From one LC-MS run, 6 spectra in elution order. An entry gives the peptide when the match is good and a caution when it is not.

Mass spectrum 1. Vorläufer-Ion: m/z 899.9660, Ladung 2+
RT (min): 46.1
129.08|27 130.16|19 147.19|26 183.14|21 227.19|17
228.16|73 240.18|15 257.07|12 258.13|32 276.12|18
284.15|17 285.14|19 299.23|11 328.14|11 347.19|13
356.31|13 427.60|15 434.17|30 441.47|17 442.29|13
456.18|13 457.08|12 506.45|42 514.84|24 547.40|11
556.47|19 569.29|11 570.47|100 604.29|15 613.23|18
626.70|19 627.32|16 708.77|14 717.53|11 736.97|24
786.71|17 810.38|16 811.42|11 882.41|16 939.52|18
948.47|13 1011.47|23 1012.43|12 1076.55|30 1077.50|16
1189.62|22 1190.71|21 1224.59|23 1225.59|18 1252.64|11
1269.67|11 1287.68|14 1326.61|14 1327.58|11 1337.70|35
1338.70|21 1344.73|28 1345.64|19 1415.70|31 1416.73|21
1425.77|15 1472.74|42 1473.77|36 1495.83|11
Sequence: AGVVGPELHEQLLSAEK with a sodium ion in place of a proton (+21.982 Da); the site is not settled [highly likely]
Marked peaks: 129.08 -> b2, 147.19 -> y1, 228.16 -> b3, 258.13 -> y2-H2O, 276.12 -> y2, 299.23 -> a4, 347.19 -> y3, 356.31 -> a5, 434.17 -> y4, 506.45 -> b10++, 547.40 -> y5, 570.47 -> b11++, 736.97 -> y13++, 786.71 -> y14++, 939.52 -> y8, 1011.47 -> b10, 1012.43 -> b10 iso1, 1076.55 -> y9, 1077.50 -> y9 iso1, 1189.62 -> y10, 1190.71 -> y10 iso1, 1224.59 -> a12, 1252.64 -> b12, 1337.70 -> a13, 1415.70 -> y12, 1416.73 -> y12 iso1, 1472.74 -> y13, 1473.77 -> y13 iso1, 1495.83 -> a15

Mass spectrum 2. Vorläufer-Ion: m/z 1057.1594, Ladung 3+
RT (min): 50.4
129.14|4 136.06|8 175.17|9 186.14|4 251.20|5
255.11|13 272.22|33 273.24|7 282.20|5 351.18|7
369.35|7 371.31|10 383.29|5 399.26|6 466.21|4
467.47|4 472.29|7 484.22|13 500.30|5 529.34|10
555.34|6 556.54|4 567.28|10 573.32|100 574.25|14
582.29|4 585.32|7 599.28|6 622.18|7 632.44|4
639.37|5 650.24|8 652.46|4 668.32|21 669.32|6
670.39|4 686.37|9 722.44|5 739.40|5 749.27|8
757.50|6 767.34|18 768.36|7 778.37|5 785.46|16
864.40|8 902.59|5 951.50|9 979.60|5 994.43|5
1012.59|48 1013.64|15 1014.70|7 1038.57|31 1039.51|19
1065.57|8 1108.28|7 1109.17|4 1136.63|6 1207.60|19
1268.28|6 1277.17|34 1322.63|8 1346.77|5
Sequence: QSGQTDPLQKEELQSGVDAANSAAQQYQR and a sodium ion in place of a proton (+21.982 Da), position not fixed by the fragments [highly likely]
Marked peaks: 136.06 -> Y immonium, 175.17 -> y1, 255.11 -> b3-H2O, 466.21 -> y3, 484.22 -> b5-H2O, 599.28 -> b6-H2O, 686.37 -> a7, 722.44 -> y5, 864.40 -> y7, 951.50 -> y8, 979.60 -> y18++, 1065.57 -> y9, 1108.28 -> y20++, 1136.63 -> y10, 1207.60 -> y11, 1268.28 -> y23-H2O++, 1277.17 -> y23++, 1322.63 -> y12

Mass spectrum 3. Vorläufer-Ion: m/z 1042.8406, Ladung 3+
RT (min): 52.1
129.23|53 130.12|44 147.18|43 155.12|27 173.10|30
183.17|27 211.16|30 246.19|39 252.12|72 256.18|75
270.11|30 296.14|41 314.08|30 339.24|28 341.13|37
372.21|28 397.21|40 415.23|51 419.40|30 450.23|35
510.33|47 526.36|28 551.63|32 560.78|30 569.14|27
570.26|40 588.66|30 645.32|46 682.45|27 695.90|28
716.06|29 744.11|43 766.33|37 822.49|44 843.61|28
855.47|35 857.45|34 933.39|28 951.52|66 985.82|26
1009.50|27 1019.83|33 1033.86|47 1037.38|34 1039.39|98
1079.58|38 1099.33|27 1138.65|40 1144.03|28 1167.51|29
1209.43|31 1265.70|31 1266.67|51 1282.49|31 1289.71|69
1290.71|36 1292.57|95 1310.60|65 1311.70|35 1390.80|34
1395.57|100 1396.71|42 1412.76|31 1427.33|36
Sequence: ATTPASTANSDVATIPTDTPLKEENEGFVK with a sodium ion in place of a proton (+21.982 Da) (unlocalised) [about even]
Marked peaks: 147.18 -> y1, 155.12 -> b2-H2O, 173.10 -> b2, 246.19 -> y2, 256.18 -> b3-H2O, 450.23 -> y4, 695.90 -> y12++, 822.49 -> y7, 843.61 -> y15-H2O++, 933.39 -> y8-H2O, 951.52 -> y8, 985.82 -> y28+++, 1039.39 -> b11, 1079.58 -> y9, 1138.65 -> b12, 1144.03 -> b23-H2O++, 1289.71 -> y11, 1290.71 -> y11 iso1, 1292.57 -> b14-H2O, 1310.60 -> b14, 1311.70 -> b14 iso1, 1390.80 -> y12, 1427.33 -> y27++

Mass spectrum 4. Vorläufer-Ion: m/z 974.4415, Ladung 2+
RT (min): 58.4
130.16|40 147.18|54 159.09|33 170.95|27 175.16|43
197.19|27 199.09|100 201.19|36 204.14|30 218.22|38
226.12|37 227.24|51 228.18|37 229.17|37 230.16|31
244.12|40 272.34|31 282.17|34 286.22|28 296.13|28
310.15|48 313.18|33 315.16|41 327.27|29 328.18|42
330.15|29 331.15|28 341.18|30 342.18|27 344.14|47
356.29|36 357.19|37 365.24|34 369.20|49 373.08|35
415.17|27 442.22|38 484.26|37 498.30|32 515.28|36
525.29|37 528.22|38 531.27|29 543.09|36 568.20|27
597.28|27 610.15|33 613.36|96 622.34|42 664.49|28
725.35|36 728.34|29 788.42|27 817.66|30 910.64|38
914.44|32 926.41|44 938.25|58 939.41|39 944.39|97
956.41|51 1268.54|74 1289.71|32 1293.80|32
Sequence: LLDDAMAADKSDEWFAK + a sodium ion in place of a proton (+21.982 Da) (site open) [highly likely]
Marked peaks: 147.18 -> y1, 159.09 -> W immonium, 218.22 -> y2, 227.24 -> b2, 365.24 -> y3, 528.22 -> b5, 1268.54 -> b12, 1289.71 -> y11

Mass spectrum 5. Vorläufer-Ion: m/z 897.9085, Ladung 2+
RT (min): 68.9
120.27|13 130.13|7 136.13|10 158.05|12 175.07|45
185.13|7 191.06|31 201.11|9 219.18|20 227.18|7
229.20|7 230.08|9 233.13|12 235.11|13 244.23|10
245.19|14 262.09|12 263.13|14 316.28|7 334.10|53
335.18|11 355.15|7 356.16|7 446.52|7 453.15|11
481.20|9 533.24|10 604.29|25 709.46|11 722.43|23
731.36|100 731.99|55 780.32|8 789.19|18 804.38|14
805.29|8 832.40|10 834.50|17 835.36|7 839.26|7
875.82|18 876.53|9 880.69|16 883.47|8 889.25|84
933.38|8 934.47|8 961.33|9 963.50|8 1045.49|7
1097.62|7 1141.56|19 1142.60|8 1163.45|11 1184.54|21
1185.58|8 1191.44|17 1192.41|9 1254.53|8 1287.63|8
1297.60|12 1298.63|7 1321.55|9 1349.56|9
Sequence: AFDFLSEETEASLASR, carrying a sodium ion in place of a proton (+21.982 Da) at an undetermined site [highly likely]
Marked peaks: 158.05 -> y1-NH3, 175.07 -> y1, 191.06 -> a2, 201.11 -> b2-H2O, 219.18 -> b2, 245.19 -> y2-NH3, 262.09 -> y2, 334.10 -> b3, 453.15 -> a4, 481.20 -> b4, 533.24 -> y5, 604.29 -> y6, 722.43 -> y13-H2O++, 731.36 -> y13++, 804.38 -> a7, 832.40 -> b7, 834.50 -> y8, 835.36 -> y8 iso1, 889.25 -> prec-H2O++, 933.38 -> a8, 961.33 -> b8, 963.50 -> y9, 1163.45 -> a10, 1184.54 -> y11-NH3, 1185.58 -> y11-NH3 iso1, 1191.44 -> b10, 1192.41 -> b10 iso1, 1297.60 -> y12-NH3, 1298.63 -> y12-NH3 iso1, 1321.55 -> a12, 1349.56 -> b12

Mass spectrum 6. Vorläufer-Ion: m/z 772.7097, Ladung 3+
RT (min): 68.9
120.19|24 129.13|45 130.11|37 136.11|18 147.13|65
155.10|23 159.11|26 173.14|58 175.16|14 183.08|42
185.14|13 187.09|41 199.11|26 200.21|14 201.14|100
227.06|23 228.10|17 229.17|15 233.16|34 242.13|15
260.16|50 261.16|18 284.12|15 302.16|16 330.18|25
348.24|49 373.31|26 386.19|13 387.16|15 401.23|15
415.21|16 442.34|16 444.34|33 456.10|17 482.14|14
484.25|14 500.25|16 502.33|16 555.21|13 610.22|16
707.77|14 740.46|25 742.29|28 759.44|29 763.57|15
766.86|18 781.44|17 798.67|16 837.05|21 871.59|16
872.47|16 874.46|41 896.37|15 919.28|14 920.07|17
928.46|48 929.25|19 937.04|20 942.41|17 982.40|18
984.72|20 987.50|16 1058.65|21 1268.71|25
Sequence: EAFLNTEDKGDSLDSVEALIK + a sodium ion in place of a proton (+21.982 Da) (site open) [highly likely]
Marked peaks: 120.19 -> F immonium, 129.13 -> y1-H2O, 147.13 -> y1, 173.14 -> a2, 183.08 -> b2-H2O, 187.09 -> y3++, 201.14 -> b2, 260.16 -> y2, 330.18 -> b3-H2O, 348.24 -> b3, 373.31 -> y3, 444.34 -> y4, 759.44 -> y7, 766.86 -> prec-H2O+++, 871.59 -> y16++, 874.46 -> y8, 928.46 -> y17++, 937.04 -> b17++, 987.50 -> y9, 1058.65 -> y19++, 1268.71 -> y12

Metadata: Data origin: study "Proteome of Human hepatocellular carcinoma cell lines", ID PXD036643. The biological source of the sample is Homo sapiens. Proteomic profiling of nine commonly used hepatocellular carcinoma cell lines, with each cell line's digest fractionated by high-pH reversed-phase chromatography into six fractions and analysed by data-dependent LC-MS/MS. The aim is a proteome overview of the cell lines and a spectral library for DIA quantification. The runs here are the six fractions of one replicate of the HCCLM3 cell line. Recorded for this sample: run type: fraction series; strain: HCCLM3; material: cultured cells; health: hepatocellular carcinoma; medium: DMEM with 10% fetal bovine serum; extract: whole-cell lysate tryptic peptides, high-pH reversed-phase fractionated; fraction: 3. Digested with trypsin. Instrument = Q Exactive HF; fragmentation = HCD. Fragment masses are of low resolution, good to about 0.5 m/z.